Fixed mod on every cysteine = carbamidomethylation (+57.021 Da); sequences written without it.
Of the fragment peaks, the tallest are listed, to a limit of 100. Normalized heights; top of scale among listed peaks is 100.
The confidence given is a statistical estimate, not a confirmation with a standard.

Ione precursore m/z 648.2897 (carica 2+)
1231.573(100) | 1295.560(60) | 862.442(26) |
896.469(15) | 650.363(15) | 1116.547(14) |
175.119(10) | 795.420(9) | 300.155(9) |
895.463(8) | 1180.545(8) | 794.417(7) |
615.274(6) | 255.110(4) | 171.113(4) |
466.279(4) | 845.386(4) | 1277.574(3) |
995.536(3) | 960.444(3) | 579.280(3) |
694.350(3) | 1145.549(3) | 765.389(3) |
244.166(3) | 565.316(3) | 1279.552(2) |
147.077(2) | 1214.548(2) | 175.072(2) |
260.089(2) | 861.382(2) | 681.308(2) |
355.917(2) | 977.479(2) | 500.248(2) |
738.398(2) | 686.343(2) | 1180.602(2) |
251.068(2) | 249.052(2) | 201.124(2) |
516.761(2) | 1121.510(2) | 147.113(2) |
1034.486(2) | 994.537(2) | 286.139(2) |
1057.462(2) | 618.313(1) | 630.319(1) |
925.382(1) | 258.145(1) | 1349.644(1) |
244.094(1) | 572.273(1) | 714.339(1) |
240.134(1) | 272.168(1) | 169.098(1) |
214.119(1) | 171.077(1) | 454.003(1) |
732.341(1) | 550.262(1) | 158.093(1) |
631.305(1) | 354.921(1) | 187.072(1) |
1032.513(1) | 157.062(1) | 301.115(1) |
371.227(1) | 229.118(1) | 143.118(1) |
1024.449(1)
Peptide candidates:
* DRVEDVM[+15.9949]MER (possible)
* DRVEDVMM[+15.9949]ER (possible)
Precursor neutral mass: 1294.565 Da
Identified fragments for the leading candidate: y9-CH4SO+ (1116.547), y1+ (175.119), y9+ (1180.545), b5+ (615.274), b2-NH3+ (255.110), y8-CH4SO+ (960.444), b7+ (861.382), y5+ (681.308), b4+ (500.248), b9-CH4SO+ (1057.462), y7+ (925.382), b6+ (714.339), y6-CH4SO+ (732.341), y1-NH3+ (158.093), y8+ (1024.449)
Looks chimeric with: LGEVTGSPSPPPR [z=2] - b2+ (171.113), b3+ (300.155), y4+ (466.279), y6+ (650.363), y8+ (794.417), y9+ (895.463), y10+ (994.537), y12+ (1180.602)

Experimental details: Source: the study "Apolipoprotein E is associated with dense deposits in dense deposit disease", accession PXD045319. The specimen is from Homo sapiens. Recorded for this sample: material: laser-microdissected glomeruli (FFPE kidney biopsy); clinical group: C3 glomerulonephritis. Protein digestion was performed with trypsin.